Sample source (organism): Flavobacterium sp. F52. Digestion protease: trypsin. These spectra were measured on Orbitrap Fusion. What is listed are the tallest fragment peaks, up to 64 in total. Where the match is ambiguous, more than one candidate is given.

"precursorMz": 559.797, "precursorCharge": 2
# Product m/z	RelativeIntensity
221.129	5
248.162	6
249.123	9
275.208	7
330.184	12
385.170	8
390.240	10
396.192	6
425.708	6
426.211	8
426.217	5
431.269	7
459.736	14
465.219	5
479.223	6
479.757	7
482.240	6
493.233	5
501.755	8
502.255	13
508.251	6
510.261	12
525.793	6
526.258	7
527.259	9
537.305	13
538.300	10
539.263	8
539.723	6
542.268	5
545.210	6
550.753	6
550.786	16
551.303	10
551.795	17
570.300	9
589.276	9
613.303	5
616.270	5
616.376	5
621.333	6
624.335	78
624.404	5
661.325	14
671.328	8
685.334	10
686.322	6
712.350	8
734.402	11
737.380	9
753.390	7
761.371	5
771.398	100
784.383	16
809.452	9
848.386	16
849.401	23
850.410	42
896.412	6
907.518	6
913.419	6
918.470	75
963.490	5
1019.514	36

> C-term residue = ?
Lysine (K)

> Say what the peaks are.
275.208 is y(2) +KK, 390.240 is y(3) +D, 537.305 is y(4) +F, 624.335 is y(5) +S, 771.398 is y(6) +F, 918.470 is y(7) +F, 459.736 is y(7) 2+, 1019.514 is y(8) +T, 510.261 is y(8) 2+, 753.390 is y(6)-H2O, 501.755 is y(8)-NH3 2+, 330.184 is b(3)-H2O, 550.786 is prec-H2O 2+, 221.129 is int TF-CO, 249.123 is int TF, 396.192 is int TFF

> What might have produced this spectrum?
1. VTFFSFDKK [99%]

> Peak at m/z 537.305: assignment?
m/z 537.305 represents y(4), namely the last 4 residues (FDKK), charge 1+.